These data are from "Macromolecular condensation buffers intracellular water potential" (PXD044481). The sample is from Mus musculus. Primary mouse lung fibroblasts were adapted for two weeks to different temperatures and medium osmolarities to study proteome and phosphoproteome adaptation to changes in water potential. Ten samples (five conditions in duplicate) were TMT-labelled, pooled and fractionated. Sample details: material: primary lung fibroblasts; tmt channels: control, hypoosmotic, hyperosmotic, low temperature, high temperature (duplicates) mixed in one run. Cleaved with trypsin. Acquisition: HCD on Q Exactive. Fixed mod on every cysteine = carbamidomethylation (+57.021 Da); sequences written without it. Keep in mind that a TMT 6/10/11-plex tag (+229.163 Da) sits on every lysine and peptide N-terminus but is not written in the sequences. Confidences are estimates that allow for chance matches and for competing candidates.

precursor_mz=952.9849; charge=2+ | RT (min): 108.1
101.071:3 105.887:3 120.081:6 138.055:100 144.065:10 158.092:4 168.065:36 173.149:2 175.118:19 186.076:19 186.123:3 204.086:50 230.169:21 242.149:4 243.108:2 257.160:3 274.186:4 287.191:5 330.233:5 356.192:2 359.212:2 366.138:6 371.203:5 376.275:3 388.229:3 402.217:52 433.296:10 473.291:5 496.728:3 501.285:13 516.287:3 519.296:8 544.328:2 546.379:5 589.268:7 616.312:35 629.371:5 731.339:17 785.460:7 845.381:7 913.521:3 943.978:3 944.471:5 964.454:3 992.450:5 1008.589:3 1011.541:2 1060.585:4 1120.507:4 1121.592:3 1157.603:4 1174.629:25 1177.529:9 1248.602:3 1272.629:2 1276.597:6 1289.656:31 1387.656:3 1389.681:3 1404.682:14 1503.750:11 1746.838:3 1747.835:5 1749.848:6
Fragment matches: 175.118 is y1 | 274.186 is y2 | 388.229 is y3 | 516.287 is y4 | 629.371 is y5 | 785.460 is y7 | 913.521 is y8 | 1060.585 is y9 | 1174.629 is y10 | 1289.656 is y11 | 1404.682 is y12 | 1503.750 is y13 | 287.191 is b1 | 402.217 is b2 | 501.285 is b3 | 616.312 is b4 | 731.339 is b5 | 845.381 is b6 | 992.450 is b7 | 1120.507 is b8 | 1177.529 is b9 | 1276.597 is b10 | 1389.681 is b11 | 158.092 is y1-NH3 | 257.160 is y2-NH3 | 371.203 is y3-NH3 | 1157.603 is y10-NH3 | 1272.629 is y11-NH3 | 1387.656 is y12-NH3 | 473.291 is a3 | 964.454 is a7 | 1248.602 is a10 | 943.978 is precursor-H2O++ | 944.471 is precursor-NH3++ | 242.149 is internal LQ | 243.108 is internal QN | 356.192 is internal LQN | 101.071 is immonium Q | 120.081 is immonium F | 230.169 is whole tag
Leading candidate: GDVN(deam)DNFQGVLQNVR
Match probability: 99%
PTMs: deamidation on N4
Formula: C78[13C]4H130N23[15N]O28
Calculated monoisotopic mass: 1903.9591 Da
Explained intensity: 55%
Cleavages seen: 14 of 14
Source protein: Thrombospondin-1 (Thbs1, P35441)
Residues: 202-216
Organism: Mus musculus
Precursor neutral mass: 1903.955 Da
Order not fixed by the main ion series: none